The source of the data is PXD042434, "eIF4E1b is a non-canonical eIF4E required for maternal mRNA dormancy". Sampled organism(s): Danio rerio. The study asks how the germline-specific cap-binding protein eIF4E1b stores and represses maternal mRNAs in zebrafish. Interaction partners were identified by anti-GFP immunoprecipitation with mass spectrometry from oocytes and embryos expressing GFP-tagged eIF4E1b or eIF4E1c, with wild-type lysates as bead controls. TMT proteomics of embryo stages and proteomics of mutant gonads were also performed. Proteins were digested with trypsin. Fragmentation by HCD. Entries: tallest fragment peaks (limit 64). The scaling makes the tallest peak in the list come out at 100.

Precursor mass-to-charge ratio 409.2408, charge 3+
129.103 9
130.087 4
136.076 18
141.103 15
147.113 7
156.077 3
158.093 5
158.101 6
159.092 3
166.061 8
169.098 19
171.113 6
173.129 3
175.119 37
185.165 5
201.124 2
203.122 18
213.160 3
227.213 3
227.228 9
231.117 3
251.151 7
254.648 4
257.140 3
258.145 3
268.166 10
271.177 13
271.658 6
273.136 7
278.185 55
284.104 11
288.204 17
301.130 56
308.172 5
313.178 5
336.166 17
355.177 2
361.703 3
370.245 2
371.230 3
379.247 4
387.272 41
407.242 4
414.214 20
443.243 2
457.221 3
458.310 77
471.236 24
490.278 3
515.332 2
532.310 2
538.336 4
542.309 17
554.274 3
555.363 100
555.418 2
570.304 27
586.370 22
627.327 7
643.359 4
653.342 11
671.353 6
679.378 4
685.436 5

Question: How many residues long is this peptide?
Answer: Residue count: 11.

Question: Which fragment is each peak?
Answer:
mz,ion
136.076,immonium Y
141.103,int. PA-CO
158.093,y1-NH3
169.098,int. PA
171.113,int. LG
173.129,int. VT-CO
175.119,y1
185.165,int. VI-CO
201.124,int. VT
213.160,int. VI
251.151,int. HL
258.145,int. GVT
268.166,int. PAV
271.177,y2-NH3
273.136,a2
278.185,y5^2
288.204,y2
301.130,b2
308.172,int. HLG
370.245,y3-NH3
371.230,int. LGVT
387.272,y3
407.242,int. HLGV
414.214,b3
443.243,a4
458.310,y4
471.236,b4
538.336,y5-NH3
542.309,a5
555.363,y5
570.304,b5
643.359,a6
653.342,b6-H2O
671.353,b6

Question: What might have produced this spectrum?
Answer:
#1 YHLGVTPAVIR (99%)